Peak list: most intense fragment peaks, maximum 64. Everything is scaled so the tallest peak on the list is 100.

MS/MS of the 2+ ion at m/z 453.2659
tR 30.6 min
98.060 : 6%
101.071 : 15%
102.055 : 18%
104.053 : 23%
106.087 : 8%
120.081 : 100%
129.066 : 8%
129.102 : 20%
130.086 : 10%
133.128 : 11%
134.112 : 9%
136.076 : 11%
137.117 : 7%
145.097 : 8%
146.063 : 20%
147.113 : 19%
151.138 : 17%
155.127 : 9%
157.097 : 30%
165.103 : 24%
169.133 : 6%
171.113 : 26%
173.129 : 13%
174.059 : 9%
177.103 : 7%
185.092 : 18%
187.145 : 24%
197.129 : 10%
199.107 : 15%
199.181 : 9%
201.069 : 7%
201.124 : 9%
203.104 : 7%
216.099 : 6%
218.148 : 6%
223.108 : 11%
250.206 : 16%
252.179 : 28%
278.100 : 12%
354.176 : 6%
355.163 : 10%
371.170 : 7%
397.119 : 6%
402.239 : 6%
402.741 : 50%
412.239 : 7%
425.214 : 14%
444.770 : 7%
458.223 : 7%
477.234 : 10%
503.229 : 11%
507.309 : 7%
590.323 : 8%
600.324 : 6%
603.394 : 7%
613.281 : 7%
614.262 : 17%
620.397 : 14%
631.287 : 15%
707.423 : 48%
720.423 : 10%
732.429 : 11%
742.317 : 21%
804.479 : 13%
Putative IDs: {"TPSLQEVK(+4)": "99%"}
Elemental formula: C39H64[2H]4N10O14 | Calculated mass: 904.5168 Da | Precursor error: +0.5 ppm | Bonds covered: 6 of 7 | From protein: Tastin (TROAP, Q12815) | Protein positions: 424-431 | Protein's organism: Homo sapiens | Neutral mass: 904.517 Da
Fragment annotation:
- immonium Q, 101.071
- immonium E, 102.055
- y1-H2O, 133.128
- y1-NH3, 134.112
- y1, 151.138
- a2, 171.113
- b2, 199.107
- y2, 250.206
- y7++, 402.741
- int. SLQE, 458.223
- y4, 507.309
- y5, 620.397
- y6, 707.423
- y7, 804.479

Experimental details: Derived from Homo sapiens. SILAC HAP1 lysates (RIPA, 500 mM NaCl, sonication) pooled 1:1:1, acetone precipitated, trypsin digested; diGly antibody or TiO2 enrichment, SCX fractionation, StageTips; nanoLC C18 55 cm, DDA top15 HCD on Orbitrap. The sample: strain: HAP1; material: cells; dose: 5 µM; time: 4 hours; extract: diGly (ubiquitin remnant) peptide enrichment. The digesting enzyme was trypsin. Instrument: Q Exactive Plus (fragmentation by HCD).